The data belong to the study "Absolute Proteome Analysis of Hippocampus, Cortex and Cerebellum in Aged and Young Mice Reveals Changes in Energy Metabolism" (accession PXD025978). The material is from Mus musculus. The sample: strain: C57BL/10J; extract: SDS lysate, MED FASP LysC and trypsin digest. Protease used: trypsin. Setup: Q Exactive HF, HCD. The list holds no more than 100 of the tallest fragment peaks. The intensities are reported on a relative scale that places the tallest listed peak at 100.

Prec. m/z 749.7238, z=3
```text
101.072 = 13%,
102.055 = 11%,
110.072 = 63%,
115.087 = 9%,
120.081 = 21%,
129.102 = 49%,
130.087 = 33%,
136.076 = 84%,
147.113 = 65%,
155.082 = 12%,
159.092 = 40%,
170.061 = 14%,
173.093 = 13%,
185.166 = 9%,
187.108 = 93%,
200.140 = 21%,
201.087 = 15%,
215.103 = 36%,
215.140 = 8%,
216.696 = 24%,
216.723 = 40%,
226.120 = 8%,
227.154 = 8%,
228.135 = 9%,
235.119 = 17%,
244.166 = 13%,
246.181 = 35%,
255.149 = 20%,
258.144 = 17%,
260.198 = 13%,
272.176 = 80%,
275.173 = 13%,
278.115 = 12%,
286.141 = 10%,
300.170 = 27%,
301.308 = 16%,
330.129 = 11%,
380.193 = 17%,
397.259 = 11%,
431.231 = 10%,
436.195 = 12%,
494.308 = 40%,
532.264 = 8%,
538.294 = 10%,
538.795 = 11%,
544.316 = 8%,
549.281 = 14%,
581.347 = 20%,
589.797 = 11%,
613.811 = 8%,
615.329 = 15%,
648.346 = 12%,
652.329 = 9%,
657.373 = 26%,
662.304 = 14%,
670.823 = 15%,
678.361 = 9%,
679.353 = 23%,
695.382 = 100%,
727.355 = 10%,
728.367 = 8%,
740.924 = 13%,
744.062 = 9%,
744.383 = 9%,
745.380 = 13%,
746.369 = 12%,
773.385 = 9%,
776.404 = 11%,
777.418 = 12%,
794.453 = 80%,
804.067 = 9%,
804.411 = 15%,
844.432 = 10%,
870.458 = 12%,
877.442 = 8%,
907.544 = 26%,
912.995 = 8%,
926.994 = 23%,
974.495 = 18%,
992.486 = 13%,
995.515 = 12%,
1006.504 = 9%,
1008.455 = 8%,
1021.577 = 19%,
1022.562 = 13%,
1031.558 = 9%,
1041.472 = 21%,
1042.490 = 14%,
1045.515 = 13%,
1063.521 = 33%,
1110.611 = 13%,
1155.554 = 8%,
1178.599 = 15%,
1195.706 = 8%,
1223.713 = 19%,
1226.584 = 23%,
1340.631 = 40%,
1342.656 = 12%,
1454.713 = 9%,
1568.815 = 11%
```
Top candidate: WILEHPESAYNLVNSPHLK
Conf.: 0.99
Formula: C104H155N27O29 | Error: +0.5 ppm | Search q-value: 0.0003 | Protein's organism: Mus musculus | Observed mass: 2246.150 Da | Order not shown by the fragments: W1-I2, L3-H5, E7-S8
Peak annotations: 147.113: y1, 260.198: y2, 397.259: y3, 494.308: y4, 581.347: y5, 695.382: y6, 794.453: y7, 907.544: y8, 1021.577: y9, 1568.815: y14, 974.495: y17++, 300.170: b2, 679.353: b5, 776.404: b6, 992.486: b8, 1063.521: b9, 532.264: b9++, 1226.584: b10, 1340.631: b11, 670.823: b11++, 727.355: b12++, 877.442: b15++, 129.102: y1-H2O, 130.087: y1-NH3, 678.361: y6-NH3, 777.418: y7-NH3, 1454.713: y13-NH3, 844.432: y15-H2O++, 1045.515: b9-H2O, 662.304: b11-NH3++, 272.176: a2, 744.062: prec-NH3+++, 200.140: internal-NL-CO, 228.135: internal-NL, 235.119: internal-HP, 278.115: internal-YN, 380.193: internal-LEH, 436.195: internal-NSPH, 102.055: Imm-E, 110.072: Imm-H, 136.076: Imm-Y, 159.092: Imm-W